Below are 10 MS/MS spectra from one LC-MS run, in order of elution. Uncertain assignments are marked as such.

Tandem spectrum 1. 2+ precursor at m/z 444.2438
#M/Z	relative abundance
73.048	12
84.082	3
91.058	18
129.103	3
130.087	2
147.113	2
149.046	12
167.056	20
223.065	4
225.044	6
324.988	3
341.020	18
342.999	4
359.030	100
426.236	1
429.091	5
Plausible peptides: unassigned

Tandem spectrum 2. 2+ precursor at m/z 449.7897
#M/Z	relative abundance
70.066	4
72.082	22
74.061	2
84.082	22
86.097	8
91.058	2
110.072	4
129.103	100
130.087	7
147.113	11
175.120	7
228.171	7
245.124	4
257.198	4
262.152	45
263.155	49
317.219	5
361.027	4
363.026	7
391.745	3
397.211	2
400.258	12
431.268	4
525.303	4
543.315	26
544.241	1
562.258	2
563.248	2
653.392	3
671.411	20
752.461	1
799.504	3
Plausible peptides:
* VKKPEGLK	highly likely
Modifications: none | Protein's organism: Plasmodium falciparum
Annotated peaks: 70.066 [imm P]; 72.082 [imm V]; 84.082 [imm K-NH3]; 86.097 [imm L/I]; 129.103 [y1-H2O]; 130.087 [y1-NH3]; 147.113 [y1]; 228.171 [b2]; 257.198 [internal KK]; 263.155 [y5-H2O(2+)]; 317.219 [y3]; 391.745 [y7-NH3(2+)]; 397.211 [internal PEGL]; 400.258 [y7(2+)]; 525.303 [y5-H2O]; 543.315 [y5]; 671.411 [y6]; 752.461 [b7]; 799.504 [y7]

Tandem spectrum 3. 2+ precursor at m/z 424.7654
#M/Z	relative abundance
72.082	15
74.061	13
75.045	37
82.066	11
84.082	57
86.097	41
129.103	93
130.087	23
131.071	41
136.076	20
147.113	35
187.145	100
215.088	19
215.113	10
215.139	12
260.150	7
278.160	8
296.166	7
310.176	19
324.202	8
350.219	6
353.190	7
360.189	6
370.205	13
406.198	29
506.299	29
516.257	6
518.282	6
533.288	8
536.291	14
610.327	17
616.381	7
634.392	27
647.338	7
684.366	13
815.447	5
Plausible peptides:
* TIKPVYK	more likely than not
Annotated peaks: 72.082 [imm V]; 74.061 [a1]; 84.082 [imm K-NH3]; 86.097 [imm L/I]; 129.103 [y1-H2O]; 130.087 [y1-NH3]; 136.076 [imm Y]; 147.113 [y1]; 187.145 [a2]; 215.139 [b2]; 310.176 [y2]; 360.189 [internal PVY]; 506.299 [y4]; 634.392 [y5]

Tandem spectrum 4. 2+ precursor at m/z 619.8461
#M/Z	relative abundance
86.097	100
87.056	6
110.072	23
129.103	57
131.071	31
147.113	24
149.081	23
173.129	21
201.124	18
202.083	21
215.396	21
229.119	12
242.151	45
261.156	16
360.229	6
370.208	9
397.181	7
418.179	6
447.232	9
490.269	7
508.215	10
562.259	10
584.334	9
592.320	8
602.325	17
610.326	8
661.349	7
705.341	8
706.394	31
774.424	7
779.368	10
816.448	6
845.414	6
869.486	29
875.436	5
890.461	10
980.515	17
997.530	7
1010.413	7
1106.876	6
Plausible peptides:
* IQQPNNALVNK	highly likely
Modifications: none | Protein's organism: Plasmodium falciparum
Annotated peaks: 86.097 [imm L/I]; 87.056 [imm N]; 129.103 [y1-H2O]; 147.113 [y1]; 242.151 [b2]; 261.156 [y2]; 360.229 [y3]; 370.208 [b3]; 397.181 [internal PNNA]; 869.486 [y8]; 980.515 [y9-NH3]

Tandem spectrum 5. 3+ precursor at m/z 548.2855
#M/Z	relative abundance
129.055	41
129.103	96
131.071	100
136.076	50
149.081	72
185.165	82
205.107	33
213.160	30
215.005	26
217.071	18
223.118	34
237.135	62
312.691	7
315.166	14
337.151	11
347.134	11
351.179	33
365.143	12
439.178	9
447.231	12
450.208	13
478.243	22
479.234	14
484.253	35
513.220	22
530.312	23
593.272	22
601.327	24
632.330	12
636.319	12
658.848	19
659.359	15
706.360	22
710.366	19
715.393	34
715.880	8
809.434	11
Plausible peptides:
* KAHIMEVQINGGSMK	highly likely
Modifications: none | Protein's organism: Plasmodium falciparum
Annotated peaks: 129.103 [y1-H2O]; 479.234 [y5]; 593.272 [y6]; 706.360 [y7]; 710.366 [b6]; 809.434 [b7]

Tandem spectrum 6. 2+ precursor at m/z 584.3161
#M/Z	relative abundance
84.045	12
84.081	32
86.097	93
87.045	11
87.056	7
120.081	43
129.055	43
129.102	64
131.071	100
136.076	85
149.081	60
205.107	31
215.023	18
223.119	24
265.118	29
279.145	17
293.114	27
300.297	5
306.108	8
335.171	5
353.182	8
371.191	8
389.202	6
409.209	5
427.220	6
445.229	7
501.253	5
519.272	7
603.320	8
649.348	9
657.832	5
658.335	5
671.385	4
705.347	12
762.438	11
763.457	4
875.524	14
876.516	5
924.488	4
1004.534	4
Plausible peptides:
* YEILNTSLSK	about even
Annotated peaks: 84.045 [imm E-H2O]; 84.081 [imm K-NH3]; 86.097 [imm L/I]; 87.056 [imm N]; 129.102 [y1-H2O]; 136.076 [imm Y]; 265.118 [a2]; 293.114 [b2]; 389.202 [internal TSLS]; 519.272 [b4]; 649.348 [y6]; 762.438 [y7]; 875.524 [y8]

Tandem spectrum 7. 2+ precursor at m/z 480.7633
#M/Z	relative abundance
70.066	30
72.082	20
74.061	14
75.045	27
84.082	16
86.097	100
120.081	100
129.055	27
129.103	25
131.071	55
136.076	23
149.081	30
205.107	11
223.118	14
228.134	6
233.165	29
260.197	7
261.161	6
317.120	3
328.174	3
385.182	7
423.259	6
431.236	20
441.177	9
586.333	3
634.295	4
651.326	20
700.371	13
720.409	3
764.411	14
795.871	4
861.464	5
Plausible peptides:
* FLNYYLK	about even
* FINYYIK	less likely
The sequence fits with Ile and with Leu.
Annotated peaks for the leading candidate: 84.082 [imm K-NH3]; 86.097 [imm L/I]; 120.081 [imm F]; 129.103 [y1-H2O]; 136.076 [imm Y]; 228.134 [internal LN]; 233.165 [a2]; 260.197 [y2]; 261.161 [b2]; 423.259 [y3]; 441.177 [internal NYY]; 586.333 [y4]; 700.371 [y5]

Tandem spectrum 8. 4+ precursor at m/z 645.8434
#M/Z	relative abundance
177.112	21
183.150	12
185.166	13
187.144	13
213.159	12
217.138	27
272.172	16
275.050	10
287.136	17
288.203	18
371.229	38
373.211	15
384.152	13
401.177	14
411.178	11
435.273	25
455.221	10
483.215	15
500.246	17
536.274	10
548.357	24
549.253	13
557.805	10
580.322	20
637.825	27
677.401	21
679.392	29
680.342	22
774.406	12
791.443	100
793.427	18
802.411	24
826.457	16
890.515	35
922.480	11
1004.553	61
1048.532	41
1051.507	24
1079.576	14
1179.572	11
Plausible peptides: no peptide assigned

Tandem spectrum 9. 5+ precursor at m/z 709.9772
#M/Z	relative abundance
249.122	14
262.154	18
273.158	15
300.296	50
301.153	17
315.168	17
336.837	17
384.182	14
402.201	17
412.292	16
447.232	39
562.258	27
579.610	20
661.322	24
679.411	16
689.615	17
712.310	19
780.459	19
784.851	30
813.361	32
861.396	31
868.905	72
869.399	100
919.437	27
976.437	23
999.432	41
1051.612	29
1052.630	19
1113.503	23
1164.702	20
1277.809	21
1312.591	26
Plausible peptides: unknown

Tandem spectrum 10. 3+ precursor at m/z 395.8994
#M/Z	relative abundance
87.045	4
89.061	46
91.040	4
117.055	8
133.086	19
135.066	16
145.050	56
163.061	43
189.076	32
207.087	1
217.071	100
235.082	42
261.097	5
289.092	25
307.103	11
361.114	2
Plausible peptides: none found

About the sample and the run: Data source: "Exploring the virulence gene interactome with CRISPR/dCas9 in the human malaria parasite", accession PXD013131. The origin of the sample is Plasmodium falciparum 3D7. Formaldehyde cross-linked ring-stage parasites, nuclear chromatin sonicated, anti-HA immunoprecipitation of dCas9-3HA, on-bead trypsin/LysC digestion, C18 StageTip desalting; nanoLC-MS/MS data-dependent label-free on Q Exactive HF-X. Sample details: strain: 3D7. Digestion enzyme: trypsin. Fragmentation by HCD; spectra measured on Q Exactive HF-X.